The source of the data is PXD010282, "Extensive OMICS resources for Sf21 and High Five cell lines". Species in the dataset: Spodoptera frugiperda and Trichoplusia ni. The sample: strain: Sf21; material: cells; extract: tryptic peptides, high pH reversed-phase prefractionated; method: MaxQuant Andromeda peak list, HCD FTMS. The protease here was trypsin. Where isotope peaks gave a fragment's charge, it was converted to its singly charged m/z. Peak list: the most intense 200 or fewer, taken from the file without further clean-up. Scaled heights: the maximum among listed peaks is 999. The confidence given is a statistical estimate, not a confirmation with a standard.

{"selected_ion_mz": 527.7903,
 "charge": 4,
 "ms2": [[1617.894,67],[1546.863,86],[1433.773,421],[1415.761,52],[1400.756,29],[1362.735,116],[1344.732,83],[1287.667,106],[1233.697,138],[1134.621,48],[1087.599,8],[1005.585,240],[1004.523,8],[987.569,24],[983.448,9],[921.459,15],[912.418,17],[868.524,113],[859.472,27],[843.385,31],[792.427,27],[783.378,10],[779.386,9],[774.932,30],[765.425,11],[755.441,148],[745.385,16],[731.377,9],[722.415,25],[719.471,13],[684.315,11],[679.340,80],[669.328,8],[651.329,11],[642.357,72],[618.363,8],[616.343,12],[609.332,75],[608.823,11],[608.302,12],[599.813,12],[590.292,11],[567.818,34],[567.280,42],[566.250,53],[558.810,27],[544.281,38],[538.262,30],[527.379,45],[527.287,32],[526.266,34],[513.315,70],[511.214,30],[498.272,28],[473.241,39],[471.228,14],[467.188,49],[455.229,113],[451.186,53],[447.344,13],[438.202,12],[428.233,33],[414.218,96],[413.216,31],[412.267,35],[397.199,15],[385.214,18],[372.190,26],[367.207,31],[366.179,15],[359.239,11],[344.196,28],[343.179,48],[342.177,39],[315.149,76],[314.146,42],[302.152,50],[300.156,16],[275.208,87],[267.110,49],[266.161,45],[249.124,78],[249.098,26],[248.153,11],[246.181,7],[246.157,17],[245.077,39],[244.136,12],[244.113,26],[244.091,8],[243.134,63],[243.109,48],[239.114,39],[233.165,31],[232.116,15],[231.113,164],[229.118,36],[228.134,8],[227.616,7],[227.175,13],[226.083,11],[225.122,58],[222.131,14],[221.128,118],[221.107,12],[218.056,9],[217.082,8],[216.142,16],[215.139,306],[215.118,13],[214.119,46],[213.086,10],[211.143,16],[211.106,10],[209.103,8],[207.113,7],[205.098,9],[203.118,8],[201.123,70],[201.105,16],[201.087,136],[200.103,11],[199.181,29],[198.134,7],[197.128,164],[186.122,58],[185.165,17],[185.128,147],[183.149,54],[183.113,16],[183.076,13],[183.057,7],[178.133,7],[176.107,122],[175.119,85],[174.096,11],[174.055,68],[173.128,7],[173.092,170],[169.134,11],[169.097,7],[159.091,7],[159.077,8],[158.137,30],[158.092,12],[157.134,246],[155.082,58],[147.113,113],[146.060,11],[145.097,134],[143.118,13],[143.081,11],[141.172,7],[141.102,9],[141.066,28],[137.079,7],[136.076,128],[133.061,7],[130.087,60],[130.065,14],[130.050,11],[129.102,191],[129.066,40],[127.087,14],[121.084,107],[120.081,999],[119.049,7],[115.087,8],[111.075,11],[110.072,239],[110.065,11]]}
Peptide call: ELFTAIAEVEHLLETHKK (prob. 0.99)
Modified residues: none
Formula: C96H154N24O29
Monoisotopic mass: 2107.1314 Da
Cleavages seen: 15 of 17
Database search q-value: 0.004
Organism: Spodoptera frugiperda
Cleavage: one end was not made by the enzyme
Residues the ladder does not order: E1-L2, F3-T4
Annotation: immonium F (120.081) | y12 (1433.773) | a2 (215.139) | internal AI-CO (157.134) | y8 (1005.585) | immonium H (110.072) | y1-H2O (129.102) | internal TA (173.092) | internal FT-H2O (231.113) | y6 (755.441) | internal AI (185.128) | y10 (1233.697) | internal AE (201.087) | internal TA-CO (145.097) | internal FT-CO (221.128) | y11 (1362.735) | y7 (868.524) | y1 (147.113) | immonium F isotope (121.084) | y2 (275.208) | y13 (1546.863) | y11-H2O (1344.732) | internal FT (249.124) | y5 (642.357) | y4 (513.315) | internal EV-CO (201.123) | y14 (1617.894) | b2 (243.134) | y1-NH3 (130.087) | internal TA-H2O (155.082) | b2-H2O (225.122) | y12-H2O (1415.761) | internal EH (267.110) | y9 (1134.621) | internal HK (266.161) | internal TH (239.114) | b4-H2O (473.241) | b5-H2O (544.281) | internal EV (229.118) | y3 (412.267) | y9++ (567.818) | internal THK (367.207) | internal AI-CO isotope (158.137) | internal LL-CO (199.181) | y9-H2O++ (558.810) | b3-H2O (372.190) | internal EH-H2O (249.098) | y8-H2O (987.569) | internal AIAE (385.214) | internal AEV (300.156) | a2 isotope (216.142) | internal FT-H2O isotope (232.116) | internal VEH (366.179) | internal FT-CO isotope (222.131) | internal LL (227.175) | internal AE-H2O (183.076) | b2 isotope (244.136) | internal TH-H2O (221.107) | y13-NH3++ (765.425) | immonium H isotope (111.075) | internal TA isotope (174.096) | y4-H2O++ (248.153) | internal EV-H2O (211.106)